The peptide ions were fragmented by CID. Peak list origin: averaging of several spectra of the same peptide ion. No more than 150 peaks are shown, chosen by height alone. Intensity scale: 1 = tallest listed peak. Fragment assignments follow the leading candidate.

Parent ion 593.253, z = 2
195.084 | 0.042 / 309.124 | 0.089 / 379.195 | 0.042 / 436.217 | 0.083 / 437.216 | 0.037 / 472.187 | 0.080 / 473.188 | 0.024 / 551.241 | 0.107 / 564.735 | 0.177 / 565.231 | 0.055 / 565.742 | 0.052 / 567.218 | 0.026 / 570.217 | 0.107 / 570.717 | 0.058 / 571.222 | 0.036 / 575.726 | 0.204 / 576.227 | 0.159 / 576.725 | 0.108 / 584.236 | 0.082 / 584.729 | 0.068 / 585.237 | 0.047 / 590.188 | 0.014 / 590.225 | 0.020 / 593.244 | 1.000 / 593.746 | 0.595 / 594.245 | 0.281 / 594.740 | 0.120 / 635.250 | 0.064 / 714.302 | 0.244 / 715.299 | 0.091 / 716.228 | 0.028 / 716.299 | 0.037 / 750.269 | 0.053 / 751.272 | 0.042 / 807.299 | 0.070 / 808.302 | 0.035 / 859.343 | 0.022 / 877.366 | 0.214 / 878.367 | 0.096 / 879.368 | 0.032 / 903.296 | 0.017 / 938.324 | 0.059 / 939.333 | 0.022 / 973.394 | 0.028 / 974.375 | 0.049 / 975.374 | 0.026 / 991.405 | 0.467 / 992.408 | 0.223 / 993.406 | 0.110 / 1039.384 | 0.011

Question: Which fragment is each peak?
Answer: 379.195 y3+ +MTK, 436.217 y4+ +G, 551.241 y5+ +N[Deamidated], 714.302 y6+ +Y, 877.366 y7+ +Y, 991.405 y8+ +N, 564.735 y9++ +H, 195.084 b2+ +GH, 309.124 b3+ +N, 472.187 b4+ +Y, 635.250 b5+ +Y, 750.269 b6+ +N[Deamidated], 807.299 b7+ +G, 938.324 b8+ +M, 1039.384 b9+ +T, 859.343 y7-H2O+, 973.394 y8-H2O+, 974.375 y8-NH3+, 584.236 prec-H2O++, 584.729 prec-NH3++, 593.244 prec++, 437.216 y4+ 13C, 473.188 b4+ 13C, 565.231 y9++ 13C, 565.742 y9++ 13C2, 585.237 prec-NH3++ 13C, 593.746 prec++ 13C, 594.245 prec++ 13C2, 594.740 prec++ 13C3, 715.299 y6+ 13C, 716.299 y6+ 13C2, 751.272 b6+ 13C, 808.302 b7+ 13C, 878.367 y7+ 13C, 879.368 y7+ 13C2, 939.333 b8+ 13C, 975.374 y8-NH3+ 13C, 992.408 y8+ 13C, 993.406 y8+ 13C2

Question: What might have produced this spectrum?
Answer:
1. GHNYYN[Deamidated]GMTK, 99%